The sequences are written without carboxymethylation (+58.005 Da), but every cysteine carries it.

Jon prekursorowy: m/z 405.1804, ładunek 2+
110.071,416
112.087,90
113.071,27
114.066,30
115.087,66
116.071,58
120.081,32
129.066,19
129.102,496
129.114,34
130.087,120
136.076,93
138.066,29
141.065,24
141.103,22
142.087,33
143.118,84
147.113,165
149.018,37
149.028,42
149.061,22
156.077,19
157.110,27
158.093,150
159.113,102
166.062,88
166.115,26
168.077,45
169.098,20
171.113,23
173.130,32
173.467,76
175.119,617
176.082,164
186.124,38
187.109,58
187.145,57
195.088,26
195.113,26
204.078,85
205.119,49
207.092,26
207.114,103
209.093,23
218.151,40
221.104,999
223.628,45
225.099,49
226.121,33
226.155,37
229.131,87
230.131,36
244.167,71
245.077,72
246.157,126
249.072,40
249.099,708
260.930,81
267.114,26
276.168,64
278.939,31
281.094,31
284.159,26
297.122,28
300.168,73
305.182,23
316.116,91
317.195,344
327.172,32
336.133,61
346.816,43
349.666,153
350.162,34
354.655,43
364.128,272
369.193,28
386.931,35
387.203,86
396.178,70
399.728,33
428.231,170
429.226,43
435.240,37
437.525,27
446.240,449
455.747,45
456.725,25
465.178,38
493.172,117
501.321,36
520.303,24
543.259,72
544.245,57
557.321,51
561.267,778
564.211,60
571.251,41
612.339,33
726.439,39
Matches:
* [-17.0265]-QHDEAAR | 99%
Chemical formula: C32H48N12O13 | Theoretical neutral mass: 808.3464 Da | Intensity explained: 61% | Taxon: Homo sapiens | Observed mass: 808.346 Da | Residues whose order the peaks leave open: none
Fragment matches: [(110.07, "imm(H)"), (112.09, "imm(R-NH3)"), (129.11, "imm(R)"), (157.11, "y1-H2O+"), (158.09, "y1-NH3+"), (175.12, "y1+"), (221.10, "a2+"), (229.13, "y2-NH3+"), (245.08, "internal-DE"), (246.16, "y2+"), (249.10, "b2+"), (300.17, "y3-NH3+"), (316.12, "internal-DEA"), (317.20, "y3+"), (336.13, "a3+"), (349.67, "y6++"), (364.13, "b3+"), (396.18, "p-H2O++"), (428.23, "y4-H2O+"), (446.24, "y4+"), (465.18, "a4+"), (493.17, "b4+"), (543.26, "y5-H2O+"), (544.25, "y5-NH3+"), (561.27, "y5+"), (564.21, "b5+")]

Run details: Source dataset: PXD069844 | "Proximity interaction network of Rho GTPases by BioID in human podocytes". Species of origin: Homo sapiens. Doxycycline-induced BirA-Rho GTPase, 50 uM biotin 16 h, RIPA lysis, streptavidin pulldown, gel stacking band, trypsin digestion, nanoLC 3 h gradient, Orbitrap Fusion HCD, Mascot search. The peptides result from digestion with trypsin. Data were collected on Orbitrap Fusion.